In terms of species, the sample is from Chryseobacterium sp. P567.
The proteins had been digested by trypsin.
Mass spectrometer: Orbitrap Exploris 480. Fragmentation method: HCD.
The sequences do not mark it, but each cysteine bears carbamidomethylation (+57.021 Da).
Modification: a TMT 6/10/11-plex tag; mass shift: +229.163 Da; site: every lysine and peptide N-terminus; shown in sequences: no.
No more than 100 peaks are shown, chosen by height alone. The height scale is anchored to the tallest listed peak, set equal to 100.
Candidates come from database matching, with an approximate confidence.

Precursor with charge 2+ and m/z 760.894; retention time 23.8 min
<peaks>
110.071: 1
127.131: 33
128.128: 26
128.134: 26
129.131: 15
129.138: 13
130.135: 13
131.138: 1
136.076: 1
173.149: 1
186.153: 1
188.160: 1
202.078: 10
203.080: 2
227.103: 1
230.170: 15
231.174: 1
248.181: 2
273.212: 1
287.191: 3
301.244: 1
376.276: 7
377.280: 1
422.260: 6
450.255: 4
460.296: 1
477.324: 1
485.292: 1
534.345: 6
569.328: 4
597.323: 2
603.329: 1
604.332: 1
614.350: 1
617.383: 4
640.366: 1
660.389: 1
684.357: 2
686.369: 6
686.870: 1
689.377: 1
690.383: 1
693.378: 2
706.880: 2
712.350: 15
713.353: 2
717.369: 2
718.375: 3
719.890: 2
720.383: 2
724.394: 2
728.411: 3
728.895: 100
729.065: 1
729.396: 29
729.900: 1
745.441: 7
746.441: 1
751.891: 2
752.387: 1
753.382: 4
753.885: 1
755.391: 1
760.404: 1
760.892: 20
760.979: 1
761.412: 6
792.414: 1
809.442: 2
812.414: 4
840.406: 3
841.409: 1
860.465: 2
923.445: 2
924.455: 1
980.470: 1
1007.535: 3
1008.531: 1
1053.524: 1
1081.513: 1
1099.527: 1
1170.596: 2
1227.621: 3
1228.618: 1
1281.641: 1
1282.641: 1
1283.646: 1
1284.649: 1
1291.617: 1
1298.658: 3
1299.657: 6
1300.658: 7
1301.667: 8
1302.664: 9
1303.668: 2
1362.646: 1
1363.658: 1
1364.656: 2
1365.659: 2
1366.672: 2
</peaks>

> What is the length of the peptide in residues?
It contains 9 residues.

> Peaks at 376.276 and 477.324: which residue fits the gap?
Between the peaks lies a gap of 101.048, matching threonine (T), for which the residue mass is 101.048.

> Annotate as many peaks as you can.
m/z 376.276: y1
m/z 477.324: y2
m/z 534.345: y3
m/z 809.442: y5
m/z 287.191: b1
m/z 450.255: b2
m/z 597.323: b3
m/z 712.350: b4
m/z 840.406: b5
m/z 460.296: y2-NH3
m/z 617.383: y4-CH4SO
m/z 745.441: y5-CH4SO
m/z 792.414: y5-NH3
m/z 860.465: y6-CH4SO
m/z 1007.535: y7-CH4SO
m/z 1053.524: y7-H2O
m/z 1170.596: y8-CH4SO
m/z 923.445: b6-CH4SO
m/z 980.470: b7-CH4SO
m/z 1081.513: b8-CH4SO
m/z 422.260: a2
m/z 569.328: a3
m/z 684.357: a4
m/z 812.414: a5
m/z 728.895: precursor-CH4SO²⁺
m/z 751.891: precursor-H2O²⁺
m/z 760.892: precursor²⁺
m/z 136.076: immonium Y
m/z 230.170: tag ion
m/z 127.131: tag reporter
m/z 128.128: tag reporter
m/z 128.134: tag reporter
m/z 129.131: tag reporter
m/z 129.138: tag reporter
m/z 130.135: tag reporter
m/z 131.138: tag reporter
m/z 231.174: tag ion+i
m/z 377.280: y1+i
m/z 713.353: b4+i
m/z 729.396: precursor-CH4SO²⁺+i
m/z 729.900: precursor-CH4SO²⁺+2i
m/z 746.441: y5-CH4SO+i
m/z 752.387: precursor-H2O²⁺+i
m/z 841.409: b5+i
m/z 924.455: b6-CH4SO+i
m/z 1008.531: y7-CH4SO+i

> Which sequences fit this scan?
GYFDQM[+15.9949]GTK
Probability correct: 99%

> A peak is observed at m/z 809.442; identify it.
Ion y5 is the peak at m/z 809.442: the last 5 residues (QMGTK), charge 1+.

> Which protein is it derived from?
Uncharacterized protein (EG352_10865, A0A1Z3W414, Chryseobacterium indologenes), residues 106 to 114; it is shared, with other genes numbering 1.